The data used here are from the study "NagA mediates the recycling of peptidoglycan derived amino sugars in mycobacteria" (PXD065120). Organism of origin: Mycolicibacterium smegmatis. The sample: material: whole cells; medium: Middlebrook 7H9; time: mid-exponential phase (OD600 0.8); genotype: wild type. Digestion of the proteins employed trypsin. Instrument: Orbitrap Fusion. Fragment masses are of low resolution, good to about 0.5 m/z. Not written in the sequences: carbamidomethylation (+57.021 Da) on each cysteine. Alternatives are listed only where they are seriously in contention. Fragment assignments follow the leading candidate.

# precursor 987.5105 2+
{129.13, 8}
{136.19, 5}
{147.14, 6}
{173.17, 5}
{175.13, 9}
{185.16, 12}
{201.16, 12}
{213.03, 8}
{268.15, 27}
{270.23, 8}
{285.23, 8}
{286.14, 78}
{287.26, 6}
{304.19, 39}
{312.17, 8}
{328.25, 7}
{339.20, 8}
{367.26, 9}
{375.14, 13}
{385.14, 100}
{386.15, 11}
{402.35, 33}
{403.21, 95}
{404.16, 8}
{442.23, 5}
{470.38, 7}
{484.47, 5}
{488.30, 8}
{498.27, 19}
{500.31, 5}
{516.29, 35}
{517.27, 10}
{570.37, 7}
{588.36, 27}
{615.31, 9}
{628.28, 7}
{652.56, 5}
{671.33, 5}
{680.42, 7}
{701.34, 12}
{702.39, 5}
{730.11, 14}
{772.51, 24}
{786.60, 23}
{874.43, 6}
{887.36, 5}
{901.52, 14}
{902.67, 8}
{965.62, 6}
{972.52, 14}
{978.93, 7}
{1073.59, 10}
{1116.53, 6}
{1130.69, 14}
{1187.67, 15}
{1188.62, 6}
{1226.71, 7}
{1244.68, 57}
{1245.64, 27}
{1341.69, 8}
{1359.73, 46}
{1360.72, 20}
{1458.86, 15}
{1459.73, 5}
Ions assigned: 147.14 y1, 402.35 y3, 588.36 y5, 701.34 y6, 772.51 y7, 901.52 y8, 972.52 y9, 1130.69 y11, 1187.67 y12, 1244.68 y13, 1359.73 y14, 680.42 y14++, 1458.86 y15, 730.11 y15++, 786.60 y16++, 304.19 b3, 403.21 b4, 516.29 b5, 615.31 b6, 129.13 y1-H2O, 500.31 y4-NH3, 570.37 y5-H2O, 1226.71 y13-H2O, 1341.69 y14-H2O, 671.33 y14-H2O++, 185.16 b2-H2O, 286.14 b3-H2O, 385.14 b4-H2O, 498.27 b5-H2O, 175.13 a2, 375.14 a4, 488.30 a5, 1073.59 y10 or b12, 386.15 b4-H2O 13C, 404.16 b4 13C, 902.67 y8 13C, 1188.62 y12 13C, 1245.64 y13 13C, 1360.72 y14 13C, 1459.73 y15 13C
Interpretation: DSTVIVDGGGTAEAIADRVK
Probability: 99%
Modifications: none
Monoisotopic mass: 1973.0065 Da
Intensity explained: 82%
Cleavages seen: 14 of 19
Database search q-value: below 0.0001
From protein: Chaperonin GroEL 1 (groEL1, A0QSS4)
Order not fixed by the main ion series: D1-T3, G10-T11, A16-D17, R18-V19